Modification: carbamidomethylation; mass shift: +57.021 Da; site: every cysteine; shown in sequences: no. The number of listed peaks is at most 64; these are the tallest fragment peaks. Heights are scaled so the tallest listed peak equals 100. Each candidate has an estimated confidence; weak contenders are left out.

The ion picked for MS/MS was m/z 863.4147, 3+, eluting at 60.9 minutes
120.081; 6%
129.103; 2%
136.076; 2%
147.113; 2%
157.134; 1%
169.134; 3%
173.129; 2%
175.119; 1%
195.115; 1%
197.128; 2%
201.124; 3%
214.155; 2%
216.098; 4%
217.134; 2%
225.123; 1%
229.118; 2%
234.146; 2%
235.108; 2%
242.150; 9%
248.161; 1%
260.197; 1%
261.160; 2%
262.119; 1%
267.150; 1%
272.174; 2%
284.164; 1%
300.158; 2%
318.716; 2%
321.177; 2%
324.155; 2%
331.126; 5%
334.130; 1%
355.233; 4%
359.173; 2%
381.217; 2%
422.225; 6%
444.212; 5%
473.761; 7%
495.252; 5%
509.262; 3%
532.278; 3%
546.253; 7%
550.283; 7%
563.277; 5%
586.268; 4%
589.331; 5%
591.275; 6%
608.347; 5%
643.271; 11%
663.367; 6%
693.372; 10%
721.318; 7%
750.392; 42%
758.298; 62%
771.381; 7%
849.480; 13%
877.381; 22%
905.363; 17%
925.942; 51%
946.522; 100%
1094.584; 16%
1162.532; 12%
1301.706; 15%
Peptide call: NTDLFFPPEFGDDFPVSLQTSSK (prob. 99%)
Modified residues: none
Mass error: +4.0 ppm
Share of listed intensity explained: 58%
Backbone bonds with an ion: 14 of 22
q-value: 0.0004
Protein: Clathrin heavy chain (PPAR00522_LOCUS12783, A0A7S0V4E8)
Neutral mass: 2587.222 Da
Order not shown by the fragments: N1-T2, P7-F14
Peak identities:
y(1): 147.11
y(2): 234.15
y(3): 321.18
y(4): 422.23
y(5): 550.28
y(6): 663.37
y(7): 750.39
y(8): 849.48
y(9): 946.52
y(9)++: 473.76
y(17)++: 925.94
b(2): 216.10
b(3): 331.13
b(4): 444.21
b(5): 591.28
y(1)-H2O: 129.10
y(5)-H2O: 532.28
b(6)-NH3: 721.32
int. PV-CO: 169.13
int. SL-CO: 173.13
int. PP: 195.12
int. PV: 197.13
int. SL: 201.12
int. LQ-CO: 214.16
int. DL: 229.12
int. LQ: 242.15
int. LF: 261.16
int. PPE: 324.16
int. PPEFGD: 643.27
F immonium: 120.08

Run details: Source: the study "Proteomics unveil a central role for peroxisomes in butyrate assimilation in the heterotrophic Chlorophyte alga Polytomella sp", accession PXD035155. Sample organism: Polytomella sp. SAG 198.80. Sample details: strain: SAG 198.80; material: cells; medium: HAP medium with acetate (1 gC/L); time: exponential growth phase. The proteins underwent trypsin digestion. The instrument used was Q Exactive HF.